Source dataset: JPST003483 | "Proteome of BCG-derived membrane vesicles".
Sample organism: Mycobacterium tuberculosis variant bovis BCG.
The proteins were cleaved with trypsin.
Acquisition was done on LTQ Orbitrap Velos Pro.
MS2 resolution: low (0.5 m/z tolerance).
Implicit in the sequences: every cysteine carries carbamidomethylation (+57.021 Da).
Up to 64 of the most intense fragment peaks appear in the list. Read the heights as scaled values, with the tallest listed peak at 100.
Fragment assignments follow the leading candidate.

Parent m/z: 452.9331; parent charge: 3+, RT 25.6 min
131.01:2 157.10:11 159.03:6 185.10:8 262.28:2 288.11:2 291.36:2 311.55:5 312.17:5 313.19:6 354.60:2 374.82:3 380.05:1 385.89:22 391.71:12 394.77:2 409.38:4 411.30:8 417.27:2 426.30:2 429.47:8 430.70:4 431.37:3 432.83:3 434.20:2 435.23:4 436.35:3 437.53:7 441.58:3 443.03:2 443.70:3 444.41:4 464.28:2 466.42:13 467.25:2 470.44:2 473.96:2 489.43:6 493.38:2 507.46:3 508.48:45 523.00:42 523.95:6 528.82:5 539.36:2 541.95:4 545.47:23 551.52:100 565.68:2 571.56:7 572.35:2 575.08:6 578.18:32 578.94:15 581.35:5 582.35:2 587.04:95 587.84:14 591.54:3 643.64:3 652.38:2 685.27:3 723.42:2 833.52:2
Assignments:
312.17 y2 +HR
411.30 y3 +V
581.35 y5 +GL
652.38 y6 +A
723.42 y7 +A
466.42 y9^2+ +AH
523.00 y10^2+ +I
587.04 y11^2+ +Q
391.71 y11^3+
185.10 b2 +AL
313.19 b3 +Q
426.30 b4 +I
833.52 b9
582.35 y5 13C
Assignment: ALQIAHAAGLVHR
Certainty: very high
Mods: none
Molecular formula: C60H101N21O15
Calculated monoisotopic mass: 1355.7786 Da
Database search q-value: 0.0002
Protein: Serine/threonine-protein kinase PknA (pknA, P9WI83)
Position in protein: 128-140
Protein's organism: Mycobacterium tuberculosis
Residues the ladder does not order: A1-L2, A5-H6, H12-R13